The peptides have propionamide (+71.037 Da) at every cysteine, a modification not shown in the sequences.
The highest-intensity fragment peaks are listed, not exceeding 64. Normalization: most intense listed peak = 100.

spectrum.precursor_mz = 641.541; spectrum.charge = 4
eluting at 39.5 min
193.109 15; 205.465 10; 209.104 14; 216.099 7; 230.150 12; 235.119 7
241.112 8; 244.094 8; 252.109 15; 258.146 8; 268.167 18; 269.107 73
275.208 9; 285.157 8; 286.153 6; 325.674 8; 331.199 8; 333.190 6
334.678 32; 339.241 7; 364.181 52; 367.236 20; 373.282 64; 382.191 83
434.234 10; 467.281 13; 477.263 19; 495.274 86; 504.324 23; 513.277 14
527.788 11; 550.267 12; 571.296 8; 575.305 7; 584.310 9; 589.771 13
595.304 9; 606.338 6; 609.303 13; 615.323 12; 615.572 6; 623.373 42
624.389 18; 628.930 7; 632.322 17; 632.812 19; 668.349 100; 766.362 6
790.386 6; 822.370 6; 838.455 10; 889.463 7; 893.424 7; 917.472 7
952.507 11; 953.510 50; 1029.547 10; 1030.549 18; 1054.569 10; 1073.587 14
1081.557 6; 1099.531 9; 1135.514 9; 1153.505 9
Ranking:
1. VANEESEHNQGASEENGLPHTSAR, probability 90%
Modifications: none | Chemical formula: C102H159N35O43 | Calculated mass: 2562.1331 Da | Backbone bonds with an ion: 8 of 23 | From protein: Isoform 3 of Short transient receptor potential channel 4-associated protein (TRPC4AP, Q8TEL6-3) | Location: 341-364 | Organism: Homo sapiens | Observed mass: 2562.135 Da | Residues whose order the peaks leave open: V1-N3, E4-E14, G17-L18, S22-R24
Peak labels: 285.157 = b3 | 286.153 = y5 2+ | 325.674 = y6-H2O 2+ | 333.190 = y3 | 334.678 = y6 2+ | 434.234 = y4 | 571.296 = y5 | 668.349 = y6 | 838.455 = y8 | 952.507 = y9 | 1081.557 = y10

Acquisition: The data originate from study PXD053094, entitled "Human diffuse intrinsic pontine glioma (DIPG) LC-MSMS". Sample: Homo sapiens. Experimental condition: material: anti-Flag immunoprecipitate from whole-cell lysate; extract: Flag affinity pull-down, SDS-PAGE gel bands. Digestion: trypsin. The instrument in this experiment was Q Exactive HF; ions were fragmented by HCD.